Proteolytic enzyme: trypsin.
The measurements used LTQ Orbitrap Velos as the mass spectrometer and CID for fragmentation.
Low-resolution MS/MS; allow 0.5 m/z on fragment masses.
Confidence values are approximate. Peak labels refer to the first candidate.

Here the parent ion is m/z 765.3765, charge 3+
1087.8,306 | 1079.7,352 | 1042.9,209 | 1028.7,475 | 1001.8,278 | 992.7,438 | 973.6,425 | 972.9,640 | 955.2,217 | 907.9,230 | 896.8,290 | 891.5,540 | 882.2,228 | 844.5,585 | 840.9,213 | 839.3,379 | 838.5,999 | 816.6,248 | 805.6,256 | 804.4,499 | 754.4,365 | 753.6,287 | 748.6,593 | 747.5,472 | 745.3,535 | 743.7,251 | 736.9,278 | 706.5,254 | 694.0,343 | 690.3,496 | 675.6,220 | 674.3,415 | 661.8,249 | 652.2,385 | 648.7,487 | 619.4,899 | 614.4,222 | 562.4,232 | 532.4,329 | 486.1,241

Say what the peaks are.
532.4 y5
619.4 y6
690.3 y7
804.4 y8
891.5 y9
992.7 y10
1079.7 y11
661.8 y13^2
840.9 y16^2
486.1 b5
614.4 b6
745.3 b7
844.5 b8
652.2 b12^2
838.5 b16^2
882.2 b17^2
736.9 b14-H2O^2
1001.8 b20-H2O^2
816.6 a8
805.6 y8+i

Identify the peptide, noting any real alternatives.
LLAGMQMVQDQSTSNASSIGQK (99%)

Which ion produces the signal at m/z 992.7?
m/z 992.7 is y10: the last 10 residues (TSNASSIGQK), charge 1+.

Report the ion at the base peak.
The signal at m/z 838.5 is annotated b16^2: the first 16 residues (LLAGMQMVQDQSTSNA), charge 2+.

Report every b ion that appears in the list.
b5, b6, b7, b8, b12, b16 and b17.